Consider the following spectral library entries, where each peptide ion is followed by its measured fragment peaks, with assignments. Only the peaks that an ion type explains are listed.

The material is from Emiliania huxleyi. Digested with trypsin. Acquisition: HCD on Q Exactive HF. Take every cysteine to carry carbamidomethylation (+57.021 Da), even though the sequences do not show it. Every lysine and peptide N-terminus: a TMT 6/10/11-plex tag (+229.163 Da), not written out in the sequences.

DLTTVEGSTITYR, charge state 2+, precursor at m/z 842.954
136.076,114 [imm. Y] 158.093,69 [y1-NH3] 175.119,227 [y1] 230.170,1000 [tag ion]
317.203,78 [a1] 321.156,58 [y2-NH3] 338.182,31 [y2] 345.197,595 [b1]
422.204,30 [y3-NH3] 430.287,109 [a2] 439.230,30 [y3] 458.282,199 [b2]
541.319,33 [b3-H2O] 552.315,28 [y4] 559.329,150 [b3] 642.366,119 [b4-H2O]
660.377,125 [b4] 741.435,77 [b5-H2O] 759.445,87 [b5] 797.415,90 [y7]
888.488,59 [b6] 926.459,39 [y8] 945.507,48 [b7] 1014.531,34 [b8-H2O]
1025.527,32 [y9] 1115.578,44 [b9-H2O] 1126.578,55 [y10] 1227.617,56 [y11]
1340.709,46 [y12]
Reliability: 0.99

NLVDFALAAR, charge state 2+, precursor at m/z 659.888
112.087,25 [imm. R-NH3] 120.081,329 [imm. F] 158.093,106 [y1-NH3] 175.119,250 [y1]
229.130,50 [y2-NH3] 230.170,1000 [tag ion] 300.167,33 [y3-NH3] 316.219,62 [a1]
332.197,26 [int FAL] 334.140,30 [int DFA] 344.213,184 [b1] 429.302,74 [a2]
457.297,116 [b2] 556.366,50 [b3] 648.383,210 [y6] 671.393,193 [b4]
818.461,73 [b5] 889.499,102 [b6] 957.557,25 [y9-H2O]
Reliability: 0.99